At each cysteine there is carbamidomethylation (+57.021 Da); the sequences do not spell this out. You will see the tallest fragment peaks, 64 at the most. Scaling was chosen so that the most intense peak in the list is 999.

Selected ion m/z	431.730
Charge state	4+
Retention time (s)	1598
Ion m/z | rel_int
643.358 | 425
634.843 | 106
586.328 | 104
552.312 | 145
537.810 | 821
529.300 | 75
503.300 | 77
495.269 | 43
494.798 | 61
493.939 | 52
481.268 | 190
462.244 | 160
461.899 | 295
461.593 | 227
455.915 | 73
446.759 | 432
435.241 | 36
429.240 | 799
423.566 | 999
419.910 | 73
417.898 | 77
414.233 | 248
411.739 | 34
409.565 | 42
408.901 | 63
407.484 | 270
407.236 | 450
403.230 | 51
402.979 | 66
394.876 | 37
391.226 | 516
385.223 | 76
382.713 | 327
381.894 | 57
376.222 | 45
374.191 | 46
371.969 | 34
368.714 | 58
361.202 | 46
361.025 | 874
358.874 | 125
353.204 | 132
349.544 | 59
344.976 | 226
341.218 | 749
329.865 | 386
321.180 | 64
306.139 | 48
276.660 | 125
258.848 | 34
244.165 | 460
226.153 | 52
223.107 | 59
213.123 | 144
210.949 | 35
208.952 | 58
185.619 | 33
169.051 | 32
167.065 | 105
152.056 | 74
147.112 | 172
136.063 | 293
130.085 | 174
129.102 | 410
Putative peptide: RGRPPAEKLS[Phospho]PNPPK [very high]
Calculated monoisotopic mass: 1722.8931 Da; Matched intensity: 44%; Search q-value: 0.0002; Protein: SWI/SNF-related matrix-associated actin-dependent regulator of chromatin subfamily A member 2 (SMARCA2, P51531); Precursor neutral mass: 1722.891 Da; Order not shown by the fragments: R1-R3, P4-E7, P11-N12
Peak identities: 129.102 y1-H2O, 130.085 y1-NH3, 147.112 y1, 185.619 b3(2+), 226.153 y2-H2O, 244.165 y2, 276.660 y5(2+), 341.218 y3, 353.204 b3-NH3, 382.713 b7(2+), 407.236 parent-H3PO4(4+), 407.484 parent-H3PO4(4+) M+1, 446.759 b8(2+), 461.899 b12(3+), 503.300 b9(2+), 537.810 b10-H3PO4(2+), 552.312 y5, 643.358 b12-H3PO4(2+)

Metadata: Sample organism: Homo sapiens. The sample: material: cancer cell line. Cleavage enzyme: trypsin. Mass spectrometer used: Q Exactive Plus.